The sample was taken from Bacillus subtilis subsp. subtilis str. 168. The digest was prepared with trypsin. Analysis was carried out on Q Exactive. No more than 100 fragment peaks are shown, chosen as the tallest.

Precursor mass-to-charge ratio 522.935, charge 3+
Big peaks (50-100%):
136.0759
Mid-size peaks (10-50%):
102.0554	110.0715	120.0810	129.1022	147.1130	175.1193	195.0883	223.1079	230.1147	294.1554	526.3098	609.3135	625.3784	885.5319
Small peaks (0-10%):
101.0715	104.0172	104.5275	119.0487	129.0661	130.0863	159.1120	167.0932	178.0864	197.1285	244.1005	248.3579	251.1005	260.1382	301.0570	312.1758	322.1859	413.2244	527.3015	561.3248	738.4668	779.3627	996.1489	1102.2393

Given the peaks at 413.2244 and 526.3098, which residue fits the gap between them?
Observed difference: 113.0854. Matching residue: leucine or isoleucine (L/I). Residue mass: 113.0841.

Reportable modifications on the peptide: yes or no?
None to report.

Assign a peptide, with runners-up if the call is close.
YSSDTQFIVITHR [0.99]

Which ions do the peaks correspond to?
{"175.1193": "y1", "312.1758": "y2", "413.2244": "y3", "526.3098": "y4", "625.3784": "y5", "738.4668": "y6", "885.5319": "y7", "251.1005": "b2", "223.1079": "a2", "230.1147": "internal TQ", "101.0715": "imm(Q)", "110.0715": "imm(H)", "120.0810": "imm(F)", "136.0759": "imm(Y)"}

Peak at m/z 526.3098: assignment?
m/z 526.3098 is labelled y4, which refers to the last 4 residues (ITHR), charge 1+.

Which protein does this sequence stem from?
Chromosome partition protein Smc (smc, P51834), residues 1138 to 1150.

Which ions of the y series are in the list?
y1, y2, y3, y4, y5, y6 and y7.